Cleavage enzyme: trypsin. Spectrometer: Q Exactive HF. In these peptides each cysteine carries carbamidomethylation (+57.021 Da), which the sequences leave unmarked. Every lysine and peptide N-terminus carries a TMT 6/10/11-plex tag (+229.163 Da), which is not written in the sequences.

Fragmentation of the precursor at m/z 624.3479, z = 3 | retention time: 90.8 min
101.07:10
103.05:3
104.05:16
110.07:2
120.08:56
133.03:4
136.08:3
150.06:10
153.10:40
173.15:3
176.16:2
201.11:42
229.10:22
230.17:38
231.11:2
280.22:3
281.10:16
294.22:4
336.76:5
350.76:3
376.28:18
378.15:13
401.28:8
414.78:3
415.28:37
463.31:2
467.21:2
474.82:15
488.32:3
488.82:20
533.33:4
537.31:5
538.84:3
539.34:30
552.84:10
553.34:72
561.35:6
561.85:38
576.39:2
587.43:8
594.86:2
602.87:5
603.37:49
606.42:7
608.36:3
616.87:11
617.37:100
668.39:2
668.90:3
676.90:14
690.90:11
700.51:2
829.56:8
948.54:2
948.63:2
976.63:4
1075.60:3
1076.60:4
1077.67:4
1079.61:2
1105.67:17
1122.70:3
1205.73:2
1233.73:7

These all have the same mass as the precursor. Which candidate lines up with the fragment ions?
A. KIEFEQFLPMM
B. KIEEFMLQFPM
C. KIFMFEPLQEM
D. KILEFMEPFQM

A, i.e. KIEFEQFLPMM. How many b and y ions match? 16 for A, 9 for B, 5 for C and 5 for D.

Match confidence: very high, 99%
Interpreted peaks: 101.07: Q immonium; 104.05: M immonium; 120.08: F immonium; 150.06: y(1); 201.11: internal-PM-CO; 229.10: internal-PM; 230.17: tag ion; 281.10: y(2); 294.22: b(1)²⁺; 350.76: b(2)²⁺; 378.15: y(3); 415.28: b(3)²⁺; 488.82: b(4)²⁺; 553.34: b(5)²⁺; 587.43: b(1); 608.36: b(6)-H2O²⁺; 617.37: b(6)²⁺; 690.90: b(7)²⁺; 700.51: b(2); 829.56: b(3); 948.63: a(4); 976.63: b(4); 1077.67: a(5); 1105.67: b(5); 1205.73: a(6); 1233.73: b(6)